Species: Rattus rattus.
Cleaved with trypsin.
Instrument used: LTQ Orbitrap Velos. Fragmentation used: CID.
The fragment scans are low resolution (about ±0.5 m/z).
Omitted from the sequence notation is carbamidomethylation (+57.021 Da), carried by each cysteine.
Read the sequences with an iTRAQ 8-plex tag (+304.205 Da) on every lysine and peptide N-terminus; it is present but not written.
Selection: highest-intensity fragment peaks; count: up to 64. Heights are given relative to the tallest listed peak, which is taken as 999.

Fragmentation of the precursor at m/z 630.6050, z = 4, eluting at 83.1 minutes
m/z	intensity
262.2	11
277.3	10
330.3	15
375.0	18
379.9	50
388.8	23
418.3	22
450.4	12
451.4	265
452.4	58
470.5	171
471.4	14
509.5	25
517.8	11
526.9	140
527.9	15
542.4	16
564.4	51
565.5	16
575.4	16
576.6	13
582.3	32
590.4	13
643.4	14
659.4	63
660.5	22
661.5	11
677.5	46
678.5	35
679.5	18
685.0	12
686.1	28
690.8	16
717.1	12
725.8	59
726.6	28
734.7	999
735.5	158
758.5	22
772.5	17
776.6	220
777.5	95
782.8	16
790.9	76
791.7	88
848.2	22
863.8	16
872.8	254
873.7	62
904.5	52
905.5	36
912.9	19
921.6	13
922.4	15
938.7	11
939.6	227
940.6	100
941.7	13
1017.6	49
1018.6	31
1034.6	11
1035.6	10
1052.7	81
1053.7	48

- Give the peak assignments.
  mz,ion
451.4,y1
564.4,y2
686.1,y9++
734.7,y10++
872.8,y12++
418.3,b1
677.5,b4
776.6,b5
939.6,b6
470.5,b6++
1052.7,b7
526.9,b7++
848.2,b13++
659.4,b4-H2O
758.5,b5-H2O
452.4,y1 13C
565.5,y2 13C
660.5,b4-H2O 13C
777.5,b5 13C
940.6,b6 13C
1053.7,b7 13C

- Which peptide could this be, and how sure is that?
  LGDSVYLPPEAFTFNIK
Estimated confidence: 0.99

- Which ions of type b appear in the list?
  b1, b4, b5, b6, b7 and b13.

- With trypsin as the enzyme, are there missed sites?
  Zero missed sites.

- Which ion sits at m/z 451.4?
  m/z 451.4 is assigned as y1, that is, the last residue (K), charge 1+.